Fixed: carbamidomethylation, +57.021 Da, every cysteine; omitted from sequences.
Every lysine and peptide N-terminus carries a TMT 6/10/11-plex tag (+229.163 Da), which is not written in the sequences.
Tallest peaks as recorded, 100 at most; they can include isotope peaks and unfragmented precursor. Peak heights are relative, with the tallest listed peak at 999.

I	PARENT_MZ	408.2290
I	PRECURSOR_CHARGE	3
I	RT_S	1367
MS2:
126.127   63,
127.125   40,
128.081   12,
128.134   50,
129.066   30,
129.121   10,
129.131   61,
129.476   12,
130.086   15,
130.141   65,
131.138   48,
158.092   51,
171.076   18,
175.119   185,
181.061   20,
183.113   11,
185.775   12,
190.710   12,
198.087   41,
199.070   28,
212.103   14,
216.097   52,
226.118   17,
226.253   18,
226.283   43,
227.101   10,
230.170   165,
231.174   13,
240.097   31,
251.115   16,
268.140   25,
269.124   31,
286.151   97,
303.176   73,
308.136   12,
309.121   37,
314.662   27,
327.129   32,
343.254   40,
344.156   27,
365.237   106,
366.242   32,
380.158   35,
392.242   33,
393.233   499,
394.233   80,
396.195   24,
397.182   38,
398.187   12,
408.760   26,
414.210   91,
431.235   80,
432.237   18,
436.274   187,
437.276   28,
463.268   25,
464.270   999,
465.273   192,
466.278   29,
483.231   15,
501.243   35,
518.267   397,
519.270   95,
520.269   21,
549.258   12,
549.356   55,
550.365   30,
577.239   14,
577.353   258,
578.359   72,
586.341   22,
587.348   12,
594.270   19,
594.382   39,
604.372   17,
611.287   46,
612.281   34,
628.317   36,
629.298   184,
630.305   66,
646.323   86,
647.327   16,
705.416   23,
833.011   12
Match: YALQSQQR
Reliability: 0.99
PTMs: only the fixed ones; Elemental formula: C50[13C]4H88N15[15N]O16; Calculated mass: 1221.6669 Da; Explained intensity: 83%; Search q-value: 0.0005; Stretches of unproven order: none
Peak assignments: {"126.13": "tag reporter", "127.13": "tag reporter", "128.13": "tag reporter", "129.13": "tag reporter", "130.14": "tag reporter", "131.14": "tag reporter", "158.09": "y1-NH3", "175.12": "y1", "198.09": "int. QS-H2O", "216.10": "int. QS", "230.17": "cleaved tag", "231.17": "cleaved tag 13C", "286.15": "y2-NH3", "303.18": "y2", "314.66": "y5-H2O 2+", "344.16": "int. QSQ", "365.24": "a1", "366.24": "a1 13C", "393.23": "b1", "394.23": "b1 13C", "414.21": "y3-NH3", "431.24": "y3", "432.24": "y3 13C", "436.27": "a2", "437.28": "a2 13C", "464.27": "b2", "465.27": "b2 13C", "466.28": "b2 13C2", "501.24": "y4-NH3", "518.27": "y4", "519.27": "y4 13C", "520.27": "y4 13C2", "549.36": "a3", "577.35": "b3", "578.36": "b3 13C", "628.32": "y5-H2O", "629.30": "y5-NH3", "630.31": "y5-NH3 13C", "646.32": "y5", "647.33": "y5 13C", "705.42": "b4"}

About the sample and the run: Species of origin: Homo sapiens. Conditions of this sample: strain: SaOS-2; material: osteosarcoma cells; tmt mix: MST4 overexpression and empty vector control, three replicates each. Digestion protease: trypsin. These are HCD spectra acquired on Orbitrap Fusion.